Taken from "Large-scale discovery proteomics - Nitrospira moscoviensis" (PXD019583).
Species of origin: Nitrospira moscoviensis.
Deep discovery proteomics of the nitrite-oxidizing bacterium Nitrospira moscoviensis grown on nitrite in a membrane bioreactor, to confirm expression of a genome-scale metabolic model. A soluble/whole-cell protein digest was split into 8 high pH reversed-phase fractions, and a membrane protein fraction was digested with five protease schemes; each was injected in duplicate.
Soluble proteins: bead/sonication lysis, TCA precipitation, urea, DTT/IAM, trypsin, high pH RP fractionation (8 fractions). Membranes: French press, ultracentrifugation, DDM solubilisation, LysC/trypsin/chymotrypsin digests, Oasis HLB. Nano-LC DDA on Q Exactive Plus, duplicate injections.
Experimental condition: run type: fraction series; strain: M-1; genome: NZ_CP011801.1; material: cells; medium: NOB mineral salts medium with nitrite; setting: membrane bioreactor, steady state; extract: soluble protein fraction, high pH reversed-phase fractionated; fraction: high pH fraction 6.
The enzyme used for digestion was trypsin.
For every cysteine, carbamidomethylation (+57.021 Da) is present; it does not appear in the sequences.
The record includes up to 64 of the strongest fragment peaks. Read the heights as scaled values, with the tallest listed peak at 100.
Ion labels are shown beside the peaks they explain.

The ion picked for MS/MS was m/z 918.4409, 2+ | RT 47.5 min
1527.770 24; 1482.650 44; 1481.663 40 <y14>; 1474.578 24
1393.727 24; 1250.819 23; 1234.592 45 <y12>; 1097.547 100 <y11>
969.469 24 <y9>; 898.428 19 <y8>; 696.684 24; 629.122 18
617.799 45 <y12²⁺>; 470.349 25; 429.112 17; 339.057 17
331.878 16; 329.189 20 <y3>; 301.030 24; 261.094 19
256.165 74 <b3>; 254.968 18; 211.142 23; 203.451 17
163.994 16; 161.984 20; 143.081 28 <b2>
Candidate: AALVSCHGAATTFGYGPR, 90%
Mods: only the fixed ones
Calculated monoisotopic mass: 1834.8785 Da
Mass error: -6.1 ppm
Bond coverage: 8 of 17
Source protein: Glucose-6-phosphate isomerase (NITMOv2_0275, A0A0K2G769)
Protein positions: 446-463
Observed mass: 1834.867 Da